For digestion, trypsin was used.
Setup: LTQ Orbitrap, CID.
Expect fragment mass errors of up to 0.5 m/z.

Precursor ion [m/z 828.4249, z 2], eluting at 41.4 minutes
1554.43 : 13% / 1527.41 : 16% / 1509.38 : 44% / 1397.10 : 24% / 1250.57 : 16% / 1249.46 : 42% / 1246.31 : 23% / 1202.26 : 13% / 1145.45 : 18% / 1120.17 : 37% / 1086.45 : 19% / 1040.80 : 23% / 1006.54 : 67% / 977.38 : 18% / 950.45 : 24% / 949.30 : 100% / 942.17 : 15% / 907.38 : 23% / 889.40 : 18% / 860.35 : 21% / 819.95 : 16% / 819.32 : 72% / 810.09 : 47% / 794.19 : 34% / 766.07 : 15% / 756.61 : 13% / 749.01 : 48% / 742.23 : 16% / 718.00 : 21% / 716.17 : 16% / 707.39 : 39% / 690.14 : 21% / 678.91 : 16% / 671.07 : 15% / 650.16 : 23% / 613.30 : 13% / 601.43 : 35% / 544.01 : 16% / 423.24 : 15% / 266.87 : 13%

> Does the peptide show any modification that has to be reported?
Yes, this peptide carries cyclisation to pyroglutamate on the N-terminus.

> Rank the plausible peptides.
[Gln->pyro-Glu]-QITEDHSLVNEFIK (secure)

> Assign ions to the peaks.
650.16 -> y5 | 749.01 -> y6 | 949.30 -> y8 | 1086.45 -> y9 | 544.01 -> y9 2+ | 601.43 -> y10 2+ | 716.17 -> y12 2+ | 794.19 -> b7 | 907.38 -> b8 | 1006.54 -> b9 | 1120.17 -> b10 | 1249.46 -> b11 | 1509.38 -> b13 | 690.14 -> b6-NH3 | 889.40 -> b8-H2O | 707.39 -> b6 or y12-H2O 2+ | 819.32 -> p-H2O 2+ | 950.45 -> y8 isotope | 1250.57 -> b11 isotope

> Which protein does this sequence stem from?
protein-serine/threonine phosphatase (C8U37_101262, A0A2T5IRH3), residues 132 to 145.

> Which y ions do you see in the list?
y5, y6, y8, y9, y10 and y12.